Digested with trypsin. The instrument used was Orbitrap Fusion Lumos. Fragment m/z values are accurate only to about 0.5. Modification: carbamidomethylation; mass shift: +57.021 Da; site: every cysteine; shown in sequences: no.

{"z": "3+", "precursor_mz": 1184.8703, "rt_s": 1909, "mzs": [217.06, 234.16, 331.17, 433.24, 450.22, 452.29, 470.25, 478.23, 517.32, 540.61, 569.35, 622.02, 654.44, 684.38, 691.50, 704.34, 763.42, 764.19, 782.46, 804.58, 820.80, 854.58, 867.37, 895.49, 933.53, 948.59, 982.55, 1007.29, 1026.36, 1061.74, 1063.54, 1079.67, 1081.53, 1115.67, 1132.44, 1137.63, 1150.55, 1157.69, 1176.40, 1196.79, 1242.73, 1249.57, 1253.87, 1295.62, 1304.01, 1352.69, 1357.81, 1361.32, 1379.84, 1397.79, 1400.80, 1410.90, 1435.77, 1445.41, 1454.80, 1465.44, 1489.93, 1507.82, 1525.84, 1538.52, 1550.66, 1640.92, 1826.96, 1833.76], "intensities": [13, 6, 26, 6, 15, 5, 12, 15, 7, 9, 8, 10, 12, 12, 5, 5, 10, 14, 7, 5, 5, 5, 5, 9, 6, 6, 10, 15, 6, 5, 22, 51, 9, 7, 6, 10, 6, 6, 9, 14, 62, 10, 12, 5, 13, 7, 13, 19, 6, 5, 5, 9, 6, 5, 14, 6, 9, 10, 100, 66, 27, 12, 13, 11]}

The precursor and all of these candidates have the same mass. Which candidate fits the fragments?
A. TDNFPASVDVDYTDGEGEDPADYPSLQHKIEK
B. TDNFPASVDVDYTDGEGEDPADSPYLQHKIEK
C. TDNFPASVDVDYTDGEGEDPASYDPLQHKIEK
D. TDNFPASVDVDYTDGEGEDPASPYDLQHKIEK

TDNFPASVDVDYTDGEGEDPADYPSLQHKIEK, option A.

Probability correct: 99%
Annotation:
- 1525.84: y(13)
- 1538.52: y(28)^2
- 1242.73: y(10)
- 1079.67: y(9)
- 331.17: b(3)
- 1361.32: y(24)^2
- 478.23: b(4)
- 450.22: a(4)
- 1007.29: y(18)^2
- 1196.79: y(21)^2
- 217.06: b(2)
- 1826.96: y(16)
- 1304.01: y(23)^2
- 1357.81: y(11)
- 1640.92: y(14)
- 1253.87: y(22)^2
- 654.44: y(5)
- 622.02: y(10)^2
- 982.55: y(8)
- 763.42: y(13)^2
- 1507.82: y(13)-18
- 1410.90: y(25)^2
- 895.49: y(7)
- 1489.93: y(27)^2
- 540.61: y(9)^2
- 782.46: y(6)
- 517.32: y(4)
- 1445.41: y(26)-18^2
- 1061.74: y(9)-18